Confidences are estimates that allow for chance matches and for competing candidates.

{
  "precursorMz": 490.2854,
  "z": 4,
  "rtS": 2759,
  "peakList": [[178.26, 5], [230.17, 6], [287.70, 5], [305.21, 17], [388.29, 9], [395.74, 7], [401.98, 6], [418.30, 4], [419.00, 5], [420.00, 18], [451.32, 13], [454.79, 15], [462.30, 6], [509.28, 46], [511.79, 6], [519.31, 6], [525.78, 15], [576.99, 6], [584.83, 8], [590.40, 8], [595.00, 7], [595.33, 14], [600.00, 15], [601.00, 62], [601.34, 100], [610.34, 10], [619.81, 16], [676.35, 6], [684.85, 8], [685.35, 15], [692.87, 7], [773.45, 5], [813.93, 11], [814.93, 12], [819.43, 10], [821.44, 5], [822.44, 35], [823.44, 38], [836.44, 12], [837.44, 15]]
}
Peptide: (+304.21)-LRSEMEMGLRK(+304.21) 0.99
Mods: a TMTpro tag on the N-terminus and a TMTpro tag on K11; Molecular formula: C71[13C]14H150N20[15N]4O23S2; Monoisotopic mass: 1957.1098 Da; Precursor mass error: +1.4 ppm; Bond coverage: 7 of 10; Stretches of unproven order: S3-E4, M7-G8, L9-R10
Fragment ions:
* 287.70 = b2^2
* 305.21 = cleaved tag
* 395.74 = b4^2
* 418.30 = b1
* 451.32 = y1
* 454.79 = y5^2
* 519.31 = y6^2
* 525.78 = b6^2
* 584.83 = y7^2
* 590.40 = y2-17
* 619.81 = b8^2
* 692.87 = y9^2
* 773.45 = b4-17

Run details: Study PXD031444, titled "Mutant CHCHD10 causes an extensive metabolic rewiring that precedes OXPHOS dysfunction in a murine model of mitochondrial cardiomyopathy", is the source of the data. Sample: Mus musculus. Sample conditions: material: heart. The protease used was trypsin. Spectra from Orbitrap Fusion Lumos, fragmentation method HCD.